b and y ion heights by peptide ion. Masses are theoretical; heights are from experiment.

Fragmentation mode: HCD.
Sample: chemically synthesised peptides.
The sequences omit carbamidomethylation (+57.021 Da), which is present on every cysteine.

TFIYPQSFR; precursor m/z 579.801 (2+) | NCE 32
175.119	30	y1
249.123	839	b2
317.669	200	y5++
322.187	10	y2
362.207	200	b3
399.201	50	y6++
409.219	30	y3
537.278	40	y4
634.331	999	y5
797.394	659	y6
910.478	589	y7
1057.547	10	y8

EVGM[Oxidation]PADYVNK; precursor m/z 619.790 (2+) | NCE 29
147.113	40	y1
229.118	50	b2
261.156	100	y2
286.140	100	b3
360.224	50	y3
403.706	120	y7++
433.175	50	b4
477.223	30	y8++
523.287	90	y4
638.314	70	y5
709.352	30	y6
806.404	999	y7
953.440	20	y8
1010.461	160	y9

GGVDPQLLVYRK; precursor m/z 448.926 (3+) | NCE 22
115.050	50	b2
214.119	90	b3
329.146	70	b4
460.290	20	y7++
466.277	30	y3
508.816	949	y8++
554.257	10	b6
565.346	60	y4
566.330	999	y9++
615.864	230	y10++
644.375	10	y11++
667.341	10	b7
678.430	50	y5
791.514	30	y6

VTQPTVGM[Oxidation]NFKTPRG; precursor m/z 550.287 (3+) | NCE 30
201.123	60	b2
329.193	60	y3
430.241	60	y4
483.745	10	y8++
512.256	210	y9++
558.336	30	y5
561.790	130	y10++
612.314	120	y11++
660.840	999	y12++
705.404	10	y6
724.869	30	y13++
775.393	20	y14++
819.447	20	y7
1023.504	40	y9

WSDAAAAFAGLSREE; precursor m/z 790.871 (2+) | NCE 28
148.060	40	y1
274.119	150	b2
277.103	20	y2
389.146	340	b3
433.204	120	y3
460.183	220	b4
520.236	310	y4
531.220	220	b5
602.257	220	b6
633.320	120	y5
652.823	10	b13++
673.294	180	b7
690.342	749	y6
717.344	30	b14++
761.379	799	y7
820.362	80	b8
891.400	60	b9
908.447	999	y8
948.421	10	b10
979.484	999	y9
1050.521	989	y10
1061.505	20	b11
1121.559	539	y11
1192.596	190	y12
1304.638	30	b13
1307.623	310	y13
1394.655	190	y14